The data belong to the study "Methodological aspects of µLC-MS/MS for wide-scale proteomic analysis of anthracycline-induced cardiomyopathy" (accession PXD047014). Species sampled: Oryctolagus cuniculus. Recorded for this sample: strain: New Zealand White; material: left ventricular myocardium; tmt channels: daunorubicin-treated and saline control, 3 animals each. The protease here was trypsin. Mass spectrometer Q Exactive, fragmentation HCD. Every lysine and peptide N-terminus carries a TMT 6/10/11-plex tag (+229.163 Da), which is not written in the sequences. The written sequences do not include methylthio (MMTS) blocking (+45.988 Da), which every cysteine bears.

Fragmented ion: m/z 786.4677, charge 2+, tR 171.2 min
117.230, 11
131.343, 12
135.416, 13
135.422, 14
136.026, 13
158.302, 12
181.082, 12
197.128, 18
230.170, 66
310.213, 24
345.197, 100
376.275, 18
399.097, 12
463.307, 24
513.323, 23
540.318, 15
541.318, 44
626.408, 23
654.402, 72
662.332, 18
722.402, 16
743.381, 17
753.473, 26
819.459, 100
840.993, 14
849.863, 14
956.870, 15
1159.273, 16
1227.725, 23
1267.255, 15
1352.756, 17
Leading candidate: DPVLVPQMSK
Assignment confidence: 99%
Competing matches: nothing close
Mods: only the fixed ones
Formula: C65[13C]8H124N14[15N]2O19S
Theoretical neutral mass: 1570.9158 Da
Matched intensity: 71%
Backbone bonds with an ion: 7 of 9
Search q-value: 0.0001
Species: Oryctolagus cuniculus
Observed mass: 1570.921 Da
Residues whose order the peaks leave open: P2-V3, Q7-M8
Fragment annotation: int(PV) 197.128, intact tag 230.170, int(PVL) 310.213, b1 345.197, y1 376.275, y2 463.307, a3 513.323, b3 541.318, a4 626.408, b4 654.402, y4 722.402, b5 753.473, y5 819.459, y9 1227.725